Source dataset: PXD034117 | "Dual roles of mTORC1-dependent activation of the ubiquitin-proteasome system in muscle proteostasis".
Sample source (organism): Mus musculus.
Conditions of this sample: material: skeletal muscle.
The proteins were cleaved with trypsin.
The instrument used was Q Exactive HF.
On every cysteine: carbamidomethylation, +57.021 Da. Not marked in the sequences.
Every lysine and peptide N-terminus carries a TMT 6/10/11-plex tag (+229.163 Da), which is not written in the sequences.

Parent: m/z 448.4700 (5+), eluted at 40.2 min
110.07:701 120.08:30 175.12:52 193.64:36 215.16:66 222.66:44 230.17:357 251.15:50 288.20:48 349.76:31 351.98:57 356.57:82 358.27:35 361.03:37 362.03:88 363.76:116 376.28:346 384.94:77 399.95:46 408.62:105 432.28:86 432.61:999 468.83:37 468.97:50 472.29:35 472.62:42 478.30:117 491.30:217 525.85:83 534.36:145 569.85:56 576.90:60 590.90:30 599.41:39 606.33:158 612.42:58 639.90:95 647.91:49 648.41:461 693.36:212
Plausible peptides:
1. RKPLNIDHLSDDK [0.99]
Formula: C90[13C]12H171N24[15N]3O28 | Error: +1.6 ppm | Bond coverage: 9 of 12 | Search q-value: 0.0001 | From protein: Troponin T, fast skeletal muscle (Tnnt3, Q9QZ47) | Position in protein: 197-209 | Taxon: Mus musculus | Precursor neutral mass: 2237.314 Da | Order taken from the database: K2-N5
Assigned peaks:
mz,ion
110.07,Imm-H
193.64,b1(2+)
230.17,intact tag
251.15,int HL
356.57,b5(3+)
363.76,b2-NH3(2+)
376.28,y1
432.61,b7(3+)
468.83,b4-NH3(2+)
478.30,b8(3+)
491.30,y2
525.85,b5-NH3(2+)
534.36,b5(2+)
590.90,b6(2+)
606.33,y3
639.90,b7-NH3(2+)
648.41,b7(2+)
693.36,y4